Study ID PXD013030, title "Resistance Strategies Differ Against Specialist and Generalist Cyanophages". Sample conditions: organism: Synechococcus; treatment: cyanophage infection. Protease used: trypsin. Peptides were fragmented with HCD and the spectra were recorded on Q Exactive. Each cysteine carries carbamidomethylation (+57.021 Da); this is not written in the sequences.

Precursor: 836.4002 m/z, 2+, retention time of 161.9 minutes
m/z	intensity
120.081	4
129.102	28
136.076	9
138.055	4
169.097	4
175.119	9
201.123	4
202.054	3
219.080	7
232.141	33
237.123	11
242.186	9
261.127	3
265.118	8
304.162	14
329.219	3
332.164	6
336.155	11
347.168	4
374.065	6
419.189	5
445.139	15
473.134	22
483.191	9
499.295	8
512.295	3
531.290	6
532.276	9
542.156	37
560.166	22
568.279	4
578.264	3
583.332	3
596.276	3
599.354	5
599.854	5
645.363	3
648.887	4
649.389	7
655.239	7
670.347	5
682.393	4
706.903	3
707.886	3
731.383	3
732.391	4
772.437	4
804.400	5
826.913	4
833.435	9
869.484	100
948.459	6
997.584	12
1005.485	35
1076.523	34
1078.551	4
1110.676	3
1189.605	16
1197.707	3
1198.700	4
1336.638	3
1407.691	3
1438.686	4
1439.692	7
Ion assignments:
m/z 175.119: y1 +R
m/z 304.162: y2 +E
m/z 419.189: y3 +D
m/z 532.276: y4 +L
m/z 645.363: y5 +I
m/z 732.391: y6 +S
m/z 833.435: y7 +T
m/z 948.459: y8 +D
m/z 1005.485: y9 +G
m/z 1076.523: y10 +A
m/z 1189.605: y11 +L
m/z 1336.638: y12 +M(+15.99)
m/z 1407.691: y13 +A
m/z 265.118: b2 +TY
m/z 336.155: b3 +A
m/z 483.191: b4 +M(+15.99)
m/z 596.276: b5 +L
m/z 578.264: b5-H2O
m/z 237.123: a2
m/z 568.279: a5
m/z 804.400: precursor-CH4SO++
m/z 332.164: AM(+15.99)L internal
m/z 136.076: immonium Y
Proposed sequence: TYAM(+15.99)LAGDTSILDER
Estimated probability: 99%
Modifications: oxidation on M4
Calculated mass: 1670.7822 Da
Explained intensity: 34%
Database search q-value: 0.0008